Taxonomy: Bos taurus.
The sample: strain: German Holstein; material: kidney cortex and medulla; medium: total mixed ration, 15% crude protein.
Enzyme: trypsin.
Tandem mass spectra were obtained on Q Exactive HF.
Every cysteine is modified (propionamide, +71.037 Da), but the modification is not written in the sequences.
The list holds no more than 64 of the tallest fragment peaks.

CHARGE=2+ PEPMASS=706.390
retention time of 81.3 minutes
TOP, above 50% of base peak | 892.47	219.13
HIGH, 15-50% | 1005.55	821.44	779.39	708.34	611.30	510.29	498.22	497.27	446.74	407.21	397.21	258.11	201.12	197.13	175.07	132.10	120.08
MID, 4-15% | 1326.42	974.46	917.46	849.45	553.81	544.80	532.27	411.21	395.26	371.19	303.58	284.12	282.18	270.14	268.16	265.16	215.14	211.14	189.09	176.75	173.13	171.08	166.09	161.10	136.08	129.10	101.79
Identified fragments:
b_9	892.47
y_2	219.13
b_8	821.44
y_2-18	201.12
int SS	175.07
int PADVD	498.22
b_6	611.30
b_10	1005.55
y_1	132.10
b_4	397.21
int IT-18	197.13
y_4	407.21
b_2	211.14
b_3	282.18
int TS-18	171.08
int PAD	284.12
int IT	215.14
int TS	189.09
Match: IPADVDPLAITSSL
Match probability: 0.99
Chemical formula: C63H106N14O22
Bonds covered: 9 of 13
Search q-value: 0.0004
Protein match: Alpha-crystallin B chain (CRYAB, P02510)
Residues: 124-137
Taxon: Bos taurus
Precursor neutral mass: 1410.765 Da
Peptide ends: one end was not made by the enzyme
Order taken from the database: I1-P2, V5-D6, P7-L8, T11-S12